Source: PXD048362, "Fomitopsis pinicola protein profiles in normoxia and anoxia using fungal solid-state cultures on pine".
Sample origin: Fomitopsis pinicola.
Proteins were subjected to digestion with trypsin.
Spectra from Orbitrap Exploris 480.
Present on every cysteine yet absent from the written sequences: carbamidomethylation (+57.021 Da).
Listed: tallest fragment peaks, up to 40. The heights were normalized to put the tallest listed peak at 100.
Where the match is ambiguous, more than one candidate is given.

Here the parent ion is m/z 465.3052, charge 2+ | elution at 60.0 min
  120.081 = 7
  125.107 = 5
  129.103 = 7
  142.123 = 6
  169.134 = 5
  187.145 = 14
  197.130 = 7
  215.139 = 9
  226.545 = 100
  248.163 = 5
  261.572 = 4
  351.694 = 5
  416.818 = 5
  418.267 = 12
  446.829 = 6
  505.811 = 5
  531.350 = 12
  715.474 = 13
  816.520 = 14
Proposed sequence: LTALLGLTK - near certain
Modified residues: none
Theoretical neutral mass: 928.5957 Da
Precursor error: +0.1 ppm
Matched intensity: 38%
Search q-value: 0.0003
Neutral mass: 928.596 Da
Fragment ions:
- 248.163: y2
- 418.267: y4
- 531.350: y5
- 715.474: y7
- 816.520: y8
- 215.139: b2
- 129.103: y1-H2O
- 197.130: b2-H2O
- 187.145: a2